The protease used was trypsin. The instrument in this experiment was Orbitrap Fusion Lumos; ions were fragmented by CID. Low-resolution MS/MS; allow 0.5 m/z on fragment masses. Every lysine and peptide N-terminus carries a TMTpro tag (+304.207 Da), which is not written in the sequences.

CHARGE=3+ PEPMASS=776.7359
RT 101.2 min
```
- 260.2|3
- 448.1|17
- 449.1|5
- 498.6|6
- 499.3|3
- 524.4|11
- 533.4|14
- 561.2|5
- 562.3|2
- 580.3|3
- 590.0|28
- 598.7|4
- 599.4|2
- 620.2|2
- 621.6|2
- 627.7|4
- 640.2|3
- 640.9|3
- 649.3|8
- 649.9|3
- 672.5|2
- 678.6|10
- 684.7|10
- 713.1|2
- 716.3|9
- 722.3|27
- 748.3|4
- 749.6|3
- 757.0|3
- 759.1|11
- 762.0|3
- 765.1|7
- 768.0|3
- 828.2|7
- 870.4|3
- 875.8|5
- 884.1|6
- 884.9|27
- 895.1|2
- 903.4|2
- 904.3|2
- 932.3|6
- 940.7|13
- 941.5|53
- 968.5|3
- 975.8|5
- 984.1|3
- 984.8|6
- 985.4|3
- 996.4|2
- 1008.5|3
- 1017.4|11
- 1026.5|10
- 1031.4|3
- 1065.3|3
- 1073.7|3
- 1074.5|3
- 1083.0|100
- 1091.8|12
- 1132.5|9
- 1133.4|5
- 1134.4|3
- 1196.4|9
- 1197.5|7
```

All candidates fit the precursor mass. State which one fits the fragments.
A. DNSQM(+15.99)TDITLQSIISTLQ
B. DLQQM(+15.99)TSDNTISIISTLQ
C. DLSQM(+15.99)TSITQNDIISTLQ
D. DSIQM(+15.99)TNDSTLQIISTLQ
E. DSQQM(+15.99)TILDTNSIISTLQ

C

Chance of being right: 99%
Assignments:
260.2 y2
448.1 y4
561.2 y5
903.4 y8
1031.4 y9
1132.5 y10
533.4 b2
620.2 b3
748.3 b4
996.4 b6
1196.4 b8
649.3 b9^2
884.9 b13^2
940.7 b14^2
1091.8 b17^2
1026.5 b16-H2O^2 or b16-NH3^2
1083.0 b17-H2O^2 or b17-NH3^2
449.1 y4 iso1
562.3 y5 iso1
1133.4 y10 iso1
1197.5 b8 iso1